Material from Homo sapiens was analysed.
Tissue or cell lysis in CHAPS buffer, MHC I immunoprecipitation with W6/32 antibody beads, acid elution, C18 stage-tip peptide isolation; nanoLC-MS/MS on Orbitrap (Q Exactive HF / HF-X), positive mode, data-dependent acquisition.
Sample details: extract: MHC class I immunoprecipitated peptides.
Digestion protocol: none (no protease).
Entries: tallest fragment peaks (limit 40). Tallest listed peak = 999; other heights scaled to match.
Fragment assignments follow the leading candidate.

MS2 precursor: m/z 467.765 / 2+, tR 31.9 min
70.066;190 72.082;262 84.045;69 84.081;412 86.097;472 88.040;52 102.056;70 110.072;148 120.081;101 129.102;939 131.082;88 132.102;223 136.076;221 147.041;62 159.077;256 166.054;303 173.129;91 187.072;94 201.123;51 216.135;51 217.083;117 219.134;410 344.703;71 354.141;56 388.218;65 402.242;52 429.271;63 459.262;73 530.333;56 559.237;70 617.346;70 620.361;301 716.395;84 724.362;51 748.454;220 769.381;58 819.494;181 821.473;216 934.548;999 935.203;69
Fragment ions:
132.102  y1 +L
219.134  y2 +S
620.361  y6
748.454  y7 +K
819.494  y8 +A
187.072  b2 +DA
716.395  b7
201.123  y2-H2O
88.040  a1
159.077  a2
72.082  imm. V
84.081  imm. K-NH3
86.097  imm. L/I
Putative IDs:
1. DAKSKSVSL [99%]
Modifications: none
Chemical formula: C39H71N11O15
Cleavages seen: 5 of 8
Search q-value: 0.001
Protein match: Leptin receptor (LEPR, P48357)
Taxon: Homo sapiens
Neutral mass: 933.515 Da
Order not shown by the fragments: S4-V7